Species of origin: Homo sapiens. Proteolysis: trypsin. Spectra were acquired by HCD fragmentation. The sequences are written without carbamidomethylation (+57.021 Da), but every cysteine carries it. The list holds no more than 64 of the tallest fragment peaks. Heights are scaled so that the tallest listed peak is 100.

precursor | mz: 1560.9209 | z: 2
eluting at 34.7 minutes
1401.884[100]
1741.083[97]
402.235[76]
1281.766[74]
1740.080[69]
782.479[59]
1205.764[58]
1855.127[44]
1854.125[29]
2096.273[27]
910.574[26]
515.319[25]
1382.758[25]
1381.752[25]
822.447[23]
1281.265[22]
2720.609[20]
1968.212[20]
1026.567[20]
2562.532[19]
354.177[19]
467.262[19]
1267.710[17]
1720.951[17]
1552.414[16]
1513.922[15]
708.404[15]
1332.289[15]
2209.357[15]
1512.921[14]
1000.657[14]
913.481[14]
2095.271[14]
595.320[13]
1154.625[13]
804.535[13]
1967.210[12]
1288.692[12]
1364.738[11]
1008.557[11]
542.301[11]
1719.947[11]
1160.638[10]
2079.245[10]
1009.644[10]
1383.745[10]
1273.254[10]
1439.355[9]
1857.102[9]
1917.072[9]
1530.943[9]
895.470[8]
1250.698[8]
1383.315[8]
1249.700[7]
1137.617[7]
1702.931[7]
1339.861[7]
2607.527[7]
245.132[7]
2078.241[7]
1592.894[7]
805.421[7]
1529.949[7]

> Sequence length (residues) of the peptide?
29 amino acid residues.

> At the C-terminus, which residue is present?
That is lysine (K).

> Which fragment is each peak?
ion	m/z
y4	402.235
y5 +L	515.319
y8 +PAV	782.479
y9 +K	910.574
y10 +V	1009.644
y12 +PV	1205.764
y14 +PV	1401.884
y15 +Q	1529.949
y17 +PL	1740.080
y18 +N	1854.125
y19 +L	1967.210
y20 +Q	2095.271
y24^2	1281.265
b2 +IM	245.132
b8	913.481
b9 +I	1026.567
b10 +Q	1154.625
b11 +L	1267.710
b12 +N	1381.752
b15 +PLQ	1719.947
y15-NH3	1512.921
y20-NH3	2078.241
b5-H2O	542.301
b8-H2O	895.470
b9-H2O	1008.557
b11-H2O	1249.700
b12-NH3	1364.738
b15-NH3	1702.931
prec-NH3^2	1552.414
int(PQQ)	354.177
int(PQQI)	467.262
int(PQQIQ)	595.320
int(PQQIQL)	708.404
b11-H2O 13C	1250.698
b12 13C	1382.758
y15-NH3 13C	1513.922
y15 13C	1530.943
b15 13C	1720.951
y17 13C	1741.083
y18 13C	1855.127
y19 13C	1968.212
y20-NH3 13C	2079.245
y20 13C	2096.273

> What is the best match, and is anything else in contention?
IMLTTPQQIQLNPLQPVPVVKPAVLPGTK
Match probability: 99%

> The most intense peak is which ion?
The ion y14 accounts for m/z 1401.884: the last 14 residues (PVPVVKPAVLPGTK), charge 1+.

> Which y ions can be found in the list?
y4, y5, y8, y9, y10, y12, y14, y15, y17, y18, y19, y20 and y24.